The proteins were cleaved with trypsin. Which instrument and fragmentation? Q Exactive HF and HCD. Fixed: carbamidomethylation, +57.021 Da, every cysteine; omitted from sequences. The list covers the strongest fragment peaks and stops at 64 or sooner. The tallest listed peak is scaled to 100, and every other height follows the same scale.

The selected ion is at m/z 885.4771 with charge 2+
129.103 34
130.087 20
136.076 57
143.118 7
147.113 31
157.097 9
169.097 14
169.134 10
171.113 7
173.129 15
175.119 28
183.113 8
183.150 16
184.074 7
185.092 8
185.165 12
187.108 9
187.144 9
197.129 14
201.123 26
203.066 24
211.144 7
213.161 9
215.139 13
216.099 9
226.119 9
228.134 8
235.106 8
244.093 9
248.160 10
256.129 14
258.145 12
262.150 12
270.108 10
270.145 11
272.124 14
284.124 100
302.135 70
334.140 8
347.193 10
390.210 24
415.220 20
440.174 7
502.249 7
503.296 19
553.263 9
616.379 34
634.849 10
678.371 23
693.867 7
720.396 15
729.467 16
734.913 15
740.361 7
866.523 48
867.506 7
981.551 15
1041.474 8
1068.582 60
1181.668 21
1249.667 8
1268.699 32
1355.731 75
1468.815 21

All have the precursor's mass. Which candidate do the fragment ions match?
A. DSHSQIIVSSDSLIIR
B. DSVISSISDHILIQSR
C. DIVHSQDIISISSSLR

B, i.e. DSVISSISDHILIQSR.

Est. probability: 99%
What each peak is: internal-SV-H2O = 169.097; internal-IS-CO = 173.129; y1 = 175.119; internal-IS-H2O = 183.113; internal-VI-CO = 185.165; internal-SV = 187.108; internal-IS = 201.123; b2 = 203.066; internal-VI = 213.161; internal-QS = 216.099; y2 = 262.150; b3-H2O = 284.124; b3 = 302.135; y3 = 390.210; b4 = 415.220; b5 = 502.249; y4 = 503.296; y5 = 616.379; y11^2 = 634.849; y12^2 = 678.371; y6 = 729.467; y13^2 = 734.913; y7 = 866.523; y8 = 981.551; y9 = 1068.582; y10 = 1181.668; y11 = 1268.699; y12 = 1355.731; y13 = 1468.815